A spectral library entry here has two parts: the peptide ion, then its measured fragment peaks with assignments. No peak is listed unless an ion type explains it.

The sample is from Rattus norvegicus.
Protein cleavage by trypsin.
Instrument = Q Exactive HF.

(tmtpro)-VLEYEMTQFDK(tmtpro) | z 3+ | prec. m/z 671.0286
120.0808 (int. 38) imm. F
136.0757 (int. 47) imm. Y
305.2146 (int. 37) whole tag
404.2830 (int. 30) b1+
451.3201 (int. 56) y1+
517.3671 (int. 23) b2+
566.3468 (int. 52) y2+
646.4098 (int. 90) b3+
713.4156 (int. 54) y3+
809.4733 (int. 57) b4+
938.5159 (int. 100) b5+
Confidence: 99%

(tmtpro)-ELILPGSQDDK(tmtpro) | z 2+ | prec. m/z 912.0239
305.2143 (int. 11) whole tag
406.2621 (int. 6) a1+
434.2567 (int. 41) b1+
451.3197 (int. 24) y1+
519.3457 (int. 5) a2+
547.3409 (int. 38) b2+
566.3464 (int. 14) y2+
632.4303 (int. 9) a3+
660.4250 (int. 64) b3+
681.3730 (int. 7) y3+
745.5140 (int. 5) a4+
773.5089 (int. 62) b4+
953.4858 (int. 9) y6+
1032.5267 (int. 5) y7-H2O+
1050.5382 (int. 100) y7+
1163.6227 (int. 25) y8+
1276.7075 (int. 6) y9+
1372.7269 (int. 6) b10+
1389.7920 (int. 6) y10+
1823.0426 (int. 74) p+
Confidence: 99%

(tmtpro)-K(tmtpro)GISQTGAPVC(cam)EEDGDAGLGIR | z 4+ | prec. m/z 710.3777
169.1335 (int. 12) internal-PV-CO
175.1188 (int. 9) y1+
197.1284 (int. 5) internal-PV
290.0805 (int. 5) internal-C(cam)E
305.2143 (int. 5) whole tag
345.2244 (int. 5) y3+
515.3302 (int. 8) y5+
586.3672 (int. 19) y6+
758.4156 (int. 20) y8+
873.4415 (int. 19) y9+
907.6216 (int. 9) b3+
994.6545 (int. 6) b4+
1002.4828 (int. 14) y10+
1122.7123 (int. 11) b5+
1131.5278 (int. 12) y11+
1205.7491 (int. 7) b6-H2O+
1223.7606 (int. 9) b6+
1262.7690 (int. 9) b7-H2O+
1280.7820 (int. 48) b7+
1291.5591 (int. 17) y12+
1323.8247 (int. 22) a8+
1333.8054 (int. 4) b8-H2O+
1351.8191 (int. 100) b8+
1448.8726 (int. 8) b9+
1487.6810 (int. 6) y14+
1519.9478 (int. 5) a10+
1547.9406 (int. 17) b10+
Confidence: 99%

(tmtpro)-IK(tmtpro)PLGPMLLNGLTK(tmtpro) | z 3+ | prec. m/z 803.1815
305.2144 (int. 16) whole tag
390.3038 (int. 8) a1+
418.2985 (int. 22) b1+
451.3199 (int. 29) y1+
552.3678 (int. 47) y2+
665.4516 (int. 11) y3+
722.4736 (int. 42) y4+
836.5169 (int. 53) y5+
850.6007 (int. 56) b2+
949.6005 (int. 30) y6+
1032.7430 (int. 17) a4+
1060.7377 (int. 35) b4+
1062.6840 (int. 9) y7+
1117.7588 (int. 42) b5+
1290.7776 (int. 11) y9+
1317.8577 (int. 36) a7+
1345.8525 (int. 100) b7+
1347.7986 (int. 13) y10+
1430.9420 (int. 28) a8+
1458.9366 (int. 90) b8+
1557.9374 (int. 23) y12+
1572.0210 (int. 35) b9+
1686.0625 (int. 25) b10+
1743.0835 (int. 23) b11+
1990.2368 (int. 12) y13+
2407.5317 (int. 51) p+
Confidence: 99%

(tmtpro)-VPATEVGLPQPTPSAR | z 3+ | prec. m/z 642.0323
175.1189 (int. 4) y1+
198.1236 (int. 6) internal-PQ-CO
226.1185 (int. 19) internal-PQ
305.2143 (int. 3) whole tag
369.6980 (int. 2) y7-H2O++
376.2878 (int. 6) a1+
399.1872 (int. 2) internal-PATE
404.2827 (int. 46) b1+
413.2142 (int. 6) y4-NH3+
430.2407 (int. 8) y4+
501.3359 (int. 2) b2+
531.2887 (int. 2) y5+
572.3724 (int. 13) b3+
610.3309 (int. 2) y6-H2O+
611.3119 (int. 3) y6-NH3+
628.3412 (int. 59) y6+
655.4095 (int. 21) b4-H2O+
673.4202 (int. 14) b4+
739.3732 (int. 4) y7-NH3+
756.3992 (int. 4) y7+
774.4676 (int. 3) a5+
784.4522 (int. 19) b5-H2O+
802.4627 (int. 49) b5+
836.4257 (int. 7) y8-NH3+
853.4518 (int. 100) y8+
901.5314 (int. 7) b6+
958.5524 (int. 26) b7+
966.5363 (int. 3) y9+
1023.5578 (int. 13) y10+
1043.6418 (int. 2) a8+
1071.6371 (int. 4) b8+
1122.6270 (int. 2) y11+
Confidence: 99%